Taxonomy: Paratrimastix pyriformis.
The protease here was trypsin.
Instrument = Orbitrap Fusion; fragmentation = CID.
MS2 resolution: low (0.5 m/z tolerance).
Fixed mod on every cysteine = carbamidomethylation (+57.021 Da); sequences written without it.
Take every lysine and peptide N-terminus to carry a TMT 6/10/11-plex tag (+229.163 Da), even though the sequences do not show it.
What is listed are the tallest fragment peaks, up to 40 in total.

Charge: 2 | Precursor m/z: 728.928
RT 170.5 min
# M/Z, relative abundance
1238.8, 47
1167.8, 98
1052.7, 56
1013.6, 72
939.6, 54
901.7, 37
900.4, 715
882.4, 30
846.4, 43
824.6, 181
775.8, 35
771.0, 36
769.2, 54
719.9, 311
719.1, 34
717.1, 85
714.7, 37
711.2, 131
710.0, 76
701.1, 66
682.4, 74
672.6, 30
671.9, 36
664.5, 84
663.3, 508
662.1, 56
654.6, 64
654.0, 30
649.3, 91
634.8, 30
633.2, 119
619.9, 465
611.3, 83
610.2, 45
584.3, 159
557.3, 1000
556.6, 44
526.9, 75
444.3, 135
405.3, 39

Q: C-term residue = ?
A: Residue: leucine or isoleucine (L/I).

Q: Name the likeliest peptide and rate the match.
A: TIIPGIDLDASL (confident)

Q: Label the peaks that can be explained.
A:
y4 405.3
b2 444.3
b3 557.3
y6 633.2
b4 654.6
prec-H2O^2 719.9
b6 824.6
y9-H2O 882.4
y9 900.4
b7 939.6
y10 1013.6
b8 1052.7
b9 1167.8
b10 1238.8

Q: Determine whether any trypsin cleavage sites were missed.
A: It has none.

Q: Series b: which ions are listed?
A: b2, b3, b4, b6, b7, b8, b9 and b10.

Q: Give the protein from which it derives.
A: Uncharacterized protein (PAPYR_8117, A0ABQ8UGT9), residues 425 to 436.